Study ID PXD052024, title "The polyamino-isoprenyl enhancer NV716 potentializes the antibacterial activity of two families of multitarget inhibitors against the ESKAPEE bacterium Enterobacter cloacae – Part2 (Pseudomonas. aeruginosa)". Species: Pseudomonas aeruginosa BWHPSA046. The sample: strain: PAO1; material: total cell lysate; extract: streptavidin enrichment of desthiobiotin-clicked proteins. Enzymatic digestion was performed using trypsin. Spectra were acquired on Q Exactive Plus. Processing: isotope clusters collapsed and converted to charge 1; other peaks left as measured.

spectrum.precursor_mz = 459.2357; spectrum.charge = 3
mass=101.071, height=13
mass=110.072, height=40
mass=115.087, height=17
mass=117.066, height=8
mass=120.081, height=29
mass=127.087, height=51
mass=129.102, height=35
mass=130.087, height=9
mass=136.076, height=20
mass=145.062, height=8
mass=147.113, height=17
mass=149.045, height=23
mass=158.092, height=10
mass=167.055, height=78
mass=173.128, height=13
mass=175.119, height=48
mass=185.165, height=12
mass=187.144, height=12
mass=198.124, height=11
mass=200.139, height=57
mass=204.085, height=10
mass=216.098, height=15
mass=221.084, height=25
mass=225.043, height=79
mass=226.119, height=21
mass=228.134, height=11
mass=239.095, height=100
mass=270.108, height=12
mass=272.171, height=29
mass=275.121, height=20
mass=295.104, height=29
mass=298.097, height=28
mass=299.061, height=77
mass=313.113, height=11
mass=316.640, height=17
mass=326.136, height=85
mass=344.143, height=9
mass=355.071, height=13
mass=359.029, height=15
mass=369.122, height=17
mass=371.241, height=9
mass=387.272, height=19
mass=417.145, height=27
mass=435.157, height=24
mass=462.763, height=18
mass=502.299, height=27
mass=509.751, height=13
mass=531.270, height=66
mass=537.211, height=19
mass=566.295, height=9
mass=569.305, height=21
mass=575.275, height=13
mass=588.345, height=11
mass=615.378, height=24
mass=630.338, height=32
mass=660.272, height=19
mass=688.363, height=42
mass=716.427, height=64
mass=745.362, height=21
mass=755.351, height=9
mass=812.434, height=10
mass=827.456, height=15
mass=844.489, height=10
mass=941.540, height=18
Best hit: HC(+57.02)HPQTLDVLR
Confidence: near certain
Other possibilities: n/a
PTMs: carbamidomethylation on C2; Chemical formula: C58H94N20O17S; Precursor error: +1.9 ppm; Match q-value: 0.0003; Protein: Glycine dehydrogenase (decarboxylating) 1 (gcvP1, Q9I137); Protein positions: 182-192; Species: Pseudomonas aeruginosa; Observed mass: 1374.685 Da; Order not fixed by the main ion series: H1-C2, V9-L10
Assigned peaks:
101.071,imm. Q
110.072,imm. H
158.092,y1-17
175.119,y1
298.097,b2
387.272,y3
417.145,b3-18
435.157,b3
462.763,y8-17^2+
502.299,y4
615.378,y5
660.272,b5
716.427,y6
827.456,y7-17
844.489,y7
941.540,y8